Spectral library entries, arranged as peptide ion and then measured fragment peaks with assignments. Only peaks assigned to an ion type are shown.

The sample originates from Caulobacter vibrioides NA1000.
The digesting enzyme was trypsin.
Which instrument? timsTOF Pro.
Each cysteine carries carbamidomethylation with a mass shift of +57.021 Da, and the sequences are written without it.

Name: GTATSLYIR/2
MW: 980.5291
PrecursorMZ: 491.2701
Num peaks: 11
331.160 64 b4
400.179 27 b5-H2O
434.237 38 y3-NH3
451.265 280 y3
564.347 361 y4
651.379 999 y5
734.416 26 y6-H2O
752.426 531 y6
805.457 103 y7-H2O
823.468 408 y7
906.500 119 y8-H2O
Conf.: almost certain

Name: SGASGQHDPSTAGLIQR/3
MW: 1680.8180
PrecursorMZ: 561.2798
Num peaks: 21
273.120 94 int SGQ
303.176 122 y2
416.259 246 y3
438.171 143 int GQHD
453.688 90 b10-H2O^2
504.213 224 b11-H2O^2
529.348 260 y4
586.363 999 y5
657.401 683 y6
681.851 112 y13-NH3^2
740.291 513 b8
758.455 405 y7
797.905 159 y16^2
845.494 113 y8
906.367 126 b10-H2O
924.395 130 b10
942.546 485 y9
1057.570 139 y10
1448.700 187 y14-H2O
1466.739 632 y14
1537.767 374 y15
Conf.: almost certain